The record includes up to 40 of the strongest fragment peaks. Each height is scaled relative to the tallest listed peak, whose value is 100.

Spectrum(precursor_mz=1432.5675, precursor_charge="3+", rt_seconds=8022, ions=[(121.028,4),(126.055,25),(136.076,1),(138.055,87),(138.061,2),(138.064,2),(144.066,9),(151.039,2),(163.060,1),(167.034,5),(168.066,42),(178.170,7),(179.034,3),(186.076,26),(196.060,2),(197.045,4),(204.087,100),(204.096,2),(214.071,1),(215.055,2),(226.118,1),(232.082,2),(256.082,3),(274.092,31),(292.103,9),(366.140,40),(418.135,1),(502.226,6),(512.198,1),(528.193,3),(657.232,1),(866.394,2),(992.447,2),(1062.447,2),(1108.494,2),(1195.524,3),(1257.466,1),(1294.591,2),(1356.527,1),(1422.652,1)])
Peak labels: nothing assigned
Proposed peptide: unidentified

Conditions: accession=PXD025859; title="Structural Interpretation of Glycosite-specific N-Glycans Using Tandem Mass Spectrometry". Sample conditions: organism: Mus musculus; material: brain; treatment: untreated; extract: C18 desalting, MAX then HILIC glycopeptide enrichment. Protein cleavage by trypsin. Fragment spectra were generated by HCD and measured on Orbitrap Fusion Lumos.